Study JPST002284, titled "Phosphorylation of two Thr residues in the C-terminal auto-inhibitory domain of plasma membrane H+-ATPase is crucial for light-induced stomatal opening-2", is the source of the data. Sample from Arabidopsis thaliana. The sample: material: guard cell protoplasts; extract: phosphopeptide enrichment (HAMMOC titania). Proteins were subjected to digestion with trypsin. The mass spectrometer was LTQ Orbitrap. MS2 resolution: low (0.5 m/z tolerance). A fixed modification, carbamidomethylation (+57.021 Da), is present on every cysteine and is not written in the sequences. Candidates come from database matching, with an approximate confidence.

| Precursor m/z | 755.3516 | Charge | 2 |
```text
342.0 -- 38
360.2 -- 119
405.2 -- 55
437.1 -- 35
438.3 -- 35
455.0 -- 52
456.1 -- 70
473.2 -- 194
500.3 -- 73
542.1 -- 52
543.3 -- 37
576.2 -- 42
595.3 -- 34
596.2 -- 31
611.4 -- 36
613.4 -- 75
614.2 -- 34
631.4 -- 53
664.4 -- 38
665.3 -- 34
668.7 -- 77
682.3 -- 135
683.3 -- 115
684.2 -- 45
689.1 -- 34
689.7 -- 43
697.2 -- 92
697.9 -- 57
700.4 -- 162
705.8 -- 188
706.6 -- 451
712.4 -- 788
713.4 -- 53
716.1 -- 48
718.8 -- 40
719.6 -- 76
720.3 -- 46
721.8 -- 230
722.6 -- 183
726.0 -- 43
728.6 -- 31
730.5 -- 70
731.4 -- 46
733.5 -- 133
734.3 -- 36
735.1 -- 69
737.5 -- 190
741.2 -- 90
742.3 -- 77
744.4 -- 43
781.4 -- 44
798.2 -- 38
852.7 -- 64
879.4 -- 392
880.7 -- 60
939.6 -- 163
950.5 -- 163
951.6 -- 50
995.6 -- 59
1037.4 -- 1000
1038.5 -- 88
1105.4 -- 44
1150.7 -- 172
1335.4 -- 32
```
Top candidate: SSNAISAS[Phospho]PPLTER
Probability: 0.99
Chemical formula: C59H101N18O26P; Monoisotopic mass: 1508.6872 Da; Error: +1.0 ppm; Matched intensity: 60%; Backbone bonds with an ion: 7 of 13; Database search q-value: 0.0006; Protein's organism: Arabidopsis thaliana; Measured neutral mass: 1508.689 Da; Residues whose order the peaks leave open: S1-N3, P9-L11, T12-R14
Labelled peaks:
  405.2 y3+ +TER
  712.4 y6+ +PPL
  879.4 y7+ +S[Phospho]
  950.5 y8+ +A
  1037.4 y9+ +S
  1150.7 y10+ +I
  611.4 y11++ +A
  360.2 b4+
  473.2 b5+ +I
  631.4 b7+ +SA
  798.2 b8+ +S[Phospho]
  500.3 y4-H2O+
  852.7 y8-H3PO4+
  939.6 y9-H3PO4+
  342.0 b4-H2O+
  456.1 b5-NH3+
  613.4 b7-H2O+
  700.4 b8-H3PO4+
  706.6 p-H3PO4++
  713.4 y6+ isotope
  951.6 y8+ isotope
  1038.5 y9+ isotope